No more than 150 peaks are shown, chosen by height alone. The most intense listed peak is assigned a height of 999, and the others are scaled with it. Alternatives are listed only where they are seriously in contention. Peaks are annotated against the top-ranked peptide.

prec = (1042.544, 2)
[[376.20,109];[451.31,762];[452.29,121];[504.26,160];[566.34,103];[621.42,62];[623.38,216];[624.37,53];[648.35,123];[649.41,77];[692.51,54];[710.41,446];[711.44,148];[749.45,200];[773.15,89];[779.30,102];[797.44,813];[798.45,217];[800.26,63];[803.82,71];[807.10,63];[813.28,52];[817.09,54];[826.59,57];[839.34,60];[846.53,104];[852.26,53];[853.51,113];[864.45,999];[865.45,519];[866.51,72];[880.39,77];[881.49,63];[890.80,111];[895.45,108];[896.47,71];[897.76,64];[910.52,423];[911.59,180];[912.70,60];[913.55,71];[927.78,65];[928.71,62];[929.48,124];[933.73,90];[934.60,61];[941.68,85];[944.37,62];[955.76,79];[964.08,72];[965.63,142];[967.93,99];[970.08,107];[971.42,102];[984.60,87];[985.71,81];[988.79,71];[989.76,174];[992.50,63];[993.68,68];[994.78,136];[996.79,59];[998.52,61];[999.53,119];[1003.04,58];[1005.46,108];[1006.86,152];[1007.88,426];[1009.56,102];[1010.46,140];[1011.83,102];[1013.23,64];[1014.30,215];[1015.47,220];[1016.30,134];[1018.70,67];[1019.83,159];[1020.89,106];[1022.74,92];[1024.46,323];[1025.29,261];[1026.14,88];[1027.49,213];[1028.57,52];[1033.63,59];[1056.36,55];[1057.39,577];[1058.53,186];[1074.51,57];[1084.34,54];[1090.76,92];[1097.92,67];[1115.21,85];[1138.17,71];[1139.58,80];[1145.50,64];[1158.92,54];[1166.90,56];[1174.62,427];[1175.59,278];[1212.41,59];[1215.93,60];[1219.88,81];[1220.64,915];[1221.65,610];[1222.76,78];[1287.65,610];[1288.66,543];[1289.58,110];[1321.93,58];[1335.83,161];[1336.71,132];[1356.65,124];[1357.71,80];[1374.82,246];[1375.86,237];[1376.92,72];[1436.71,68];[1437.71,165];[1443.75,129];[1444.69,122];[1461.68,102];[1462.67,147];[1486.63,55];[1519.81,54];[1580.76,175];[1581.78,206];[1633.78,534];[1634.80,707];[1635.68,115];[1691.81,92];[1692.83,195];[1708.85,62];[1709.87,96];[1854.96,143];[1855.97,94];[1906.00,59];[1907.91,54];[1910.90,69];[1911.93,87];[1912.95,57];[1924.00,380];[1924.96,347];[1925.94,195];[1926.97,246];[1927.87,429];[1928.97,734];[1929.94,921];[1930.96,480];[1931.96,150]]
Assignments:
| m/z | ion |
|---|---|
| 451.31 | y1 |
| 566.34 | y2 |
| 623.38 | y3 |
| 710.41 | y4 |
| 797.44 | y5 |
| 910.52 | y6 |
| 1057.39 | y7 |
| 1220.64 | y8 |
| 1436.71 | y10 |
| 1580.76 | y12 |
| 1708.85 | y13 |
| 376.20 | b1 |
| 504.26 | b2 |
| 648.35 | b4 |
| 749.45 | b5 |
| 864.45 | b6 |
| 1027.49 | b7 |
| 1174.62 | b8 |
| 1287.65 | b9 |
| 1374.82 | b10 |
| 1461.68 | b11 |
| 1633.78 | b13 |
| 1691.81 | y13-NH3 |
| 846.53 | b6-H2O |
| 1009.56 | b7-H2O |
| 1010.46 | b7-NH3 |
| 1356.65 | b10-H2O |
| 1443.75 | b11-H2O |
| 999.53 | a7 |
| 1033.63 | precursor-H2O^2 |
| 452.29 | y1 isotope |
| 624.37 | y3 isotope |
| 711.44 | y4 isotope |
| 798.45 | y5 isotope |
| 865.45 | b6 isotope |
| 911.59 | y6 isotope |
| 1028.57 | b7 isotope |
| 1058.53 | y7 isotope |
| 1175.59 | b8 isotope |
| 1221.65 | y8 isotope |
| 1288.66 | b9 isotope |
| 1375.86 | b10 isotope |
| 1581.78 | y12 isotope |
What it could be:
#1 [TMTpro]-AQGSTDYFLSSGDK[TMTpro] (confidence 99%)
Chemical formula: C79[13C]14H144N18[15N]4O31 | Theoretical neutral mass: 2083.0719 Da | Cleavages seen: 12 of 13 | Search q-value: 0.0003 | Protein match: Phytanoyl-CoA dioxygenase domain-containing protein 1 (PHYHD1, Q5SRE7)

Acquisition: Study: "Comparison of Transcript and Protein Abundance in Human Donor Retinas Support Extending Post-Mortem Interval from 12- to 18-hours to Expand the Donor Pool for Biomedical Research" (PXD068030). The sample is from Homo sapiens. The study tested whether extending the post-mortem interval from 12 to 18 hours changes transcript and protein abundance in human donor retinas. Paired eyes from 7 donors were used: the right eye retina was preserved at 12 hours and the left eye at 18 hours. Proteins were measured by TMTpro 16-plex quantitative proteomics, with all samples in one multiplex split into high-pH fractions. Conditions of this sample: material: retina (macular punch inferior to fovea); mixed in multiplex: post-mortem interval 12 h and 18 h, 7 donors; fraction: high pH fraction 26% acetonitrile. The proteins had been digested by trypsin. Instrument: Orbitrap Eclipse; fragmentation: CID. The fragment scans are low resolution (about ±0.5 m/z).